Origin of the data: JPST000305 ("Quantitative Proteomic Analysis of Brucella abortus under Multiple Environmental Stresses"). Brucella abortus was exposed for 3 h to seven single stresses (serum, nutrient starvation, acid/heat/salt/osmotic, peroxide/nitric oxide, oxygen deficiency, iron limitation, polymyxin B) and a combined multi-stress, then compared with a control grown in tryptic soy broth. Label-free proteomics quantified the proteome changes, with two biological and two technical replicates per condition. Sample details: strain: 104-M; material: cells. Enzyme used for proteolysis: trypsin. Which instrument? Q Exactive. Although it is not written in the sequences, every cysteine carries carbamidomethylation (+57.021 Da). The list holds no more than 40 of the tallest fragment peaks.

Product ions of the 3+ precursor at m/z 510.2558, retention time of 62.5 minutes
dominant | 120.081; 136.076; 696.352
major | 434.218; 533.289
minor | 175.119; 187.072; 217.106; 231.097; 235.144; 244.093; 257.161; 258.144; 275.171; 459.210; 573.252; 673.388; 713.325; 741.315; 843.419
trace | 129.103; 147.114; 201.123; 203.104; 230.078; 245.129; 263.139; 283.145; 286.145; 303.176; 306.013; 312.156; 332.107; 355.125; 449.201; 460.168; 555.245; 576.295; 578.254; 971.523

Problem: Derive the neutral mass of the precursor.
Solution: 1527.746 Da. Working: subtract the proton mass 1.00728 from the m/z, then multiply by 3.

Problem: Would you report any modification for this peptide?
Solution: Negative.

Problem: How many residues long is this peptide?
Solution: The peptide has 12 residues.

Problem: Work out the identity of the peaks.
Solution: [(175.119, "y1 +R"), (303.176, "y2 +Q"), (434.218, "y3 +M"), (533.289, "y4 +V"), (696.352, "y5 +Y"), (843.419, "y6 +F"), (201.123, "b2 +IS"), (573.252, "b5 +EDQ"), (312.156, "b3-18"), (555.245, "b5-18"), (235.144, "internal YV-28"), (244.093, "internal DQ"), (263.139, "internal YV"), (332.107, "internal SED"), (460.168, "internal SEDQ"), (120.081, "immonium F"), (136.076, "immonium Y")]

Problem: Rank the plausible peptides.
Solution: ISEDQLFYVMQR - very strong

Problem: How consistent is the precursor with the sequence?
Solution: The theoretical m/z is 510.2537, which gives an error of +4.2 ppm.

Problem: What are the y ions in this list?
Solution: y1, y2, y3, y4, y5 and y6.

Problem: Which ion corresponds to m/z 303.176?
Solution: Peak at m/z 303.176, assigned y2: the last 2 residues (QR), charge 1+.

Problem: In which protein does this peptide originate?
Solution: Fe-S cluster assembly protein SufB (BruAb1_0940, Q57DI0), residues 452 to 463.